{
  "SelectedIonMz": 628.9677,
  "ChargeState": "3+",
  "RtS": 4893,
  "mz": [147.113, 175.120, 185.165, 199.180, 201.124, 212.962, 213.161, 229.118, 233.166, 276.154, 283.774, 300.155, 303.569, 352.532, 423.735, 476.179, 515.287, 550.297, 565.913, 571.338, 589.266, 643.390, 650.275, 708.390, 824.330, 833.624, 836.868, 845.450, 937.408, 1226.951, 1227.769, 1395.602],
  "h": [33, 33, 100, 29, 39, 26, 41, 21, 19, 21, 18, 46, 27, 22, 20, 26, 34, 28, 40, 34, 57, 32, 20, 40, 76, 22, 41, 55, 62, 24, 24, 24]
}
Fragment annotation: 147.11 -> y1+; 185.17 -> a2+; 213.16 -> b2+; 276.15 -> y2+; 476.18 -> PGSSM[Oxidation] internal; 589.27 -> PGSSM[Oxidation]L internal; 650.28 -> y5+; 824.33 -> y6+; 836.87 -> y14++; 937.41 -> y7+
Interpretation: VLPGSSM[Oxidation]LFLC[Propionamide]DMQEK [strong]
Monoisotopic mass: 1883.8831 Da | Matched intensity: 42% | Bonds covered: 6 of 15 | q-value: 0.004 | From protein: Isochorismatase domain-containing protein 2 (ISOC2, Q32KX0) | Location: 11-26 | Protein's organism: Bos taurus | Observed mass: 1883.881 Da

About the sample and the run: Sample: Bos taurus. Conditions of this sample: strain: German Holstein; material: kidney cortex and medulla; medium: total mixed ration, 15% crude protein. The protease here was trypsin. The instrument used was Q Exactive HF.